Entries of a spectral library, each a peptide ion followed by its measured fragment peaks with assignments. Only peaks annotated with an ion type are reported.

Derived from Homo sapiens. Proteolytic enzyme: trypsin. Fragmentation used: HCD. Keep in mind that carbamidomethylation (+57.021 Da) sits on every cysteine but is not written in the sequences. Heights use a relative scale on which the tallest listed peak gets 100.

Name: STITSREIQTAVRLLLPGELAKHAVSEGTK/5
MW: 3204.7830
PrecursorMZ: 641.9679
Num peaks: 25
284.1236 21 int. PGE
284.1596 27 b3-H2O
305.1808 29 y3
397.2062 14 int. LPGE
414.7130 46 y8(2+)
475.2561 59 y14(3+)
478.7608 17 y9(2+)
514.2788 15 y10(2+)
521.2537 24 y5
570.8200 14 y11(2+)
620.3231 32 y6
638.3582 16 precursor-H2O(5+)
663.8517 42 y13(2+)
691.3595 55 y7
712.3801 74 y14(2+)
722.4020 16 b13(2+)
722.9022 16 b13(2+) M+1
775.3937 17 b7
778.9398 15 b14(2+)
828.4204 100 y8
835.4816 85 b15(2+)
888.4767 13 b8
892.0258 70 b16(2+)
956.5152 18 y9
1095.6334 20 y21(2+)
P(correct): 90%

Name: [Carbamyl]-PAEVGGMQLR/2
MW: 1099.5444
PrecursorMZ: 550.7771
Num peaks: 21
141.0652 41 b1
158.0914 3 y1-NH3
175.1182 16 y1
184.1072 11 a2
201.0860 6 int. AE
201.1222 5 int. EV-CO
212.1020 56 b2
229.1169 2 int. EV
288.2016 5 y2
313.1490 7 a3
341.1438 47 b3
416.2588 4 y3
440.2134 4 b4
547.3020 4 y4
604.3207 18 y5
644.3118 3 y6-NH3
661.3414 100 y6
760.4088 60 y7
871.4415 4 y8-H2O
889.4512 25 y8
960.4896 16 y9
P(correct): 99%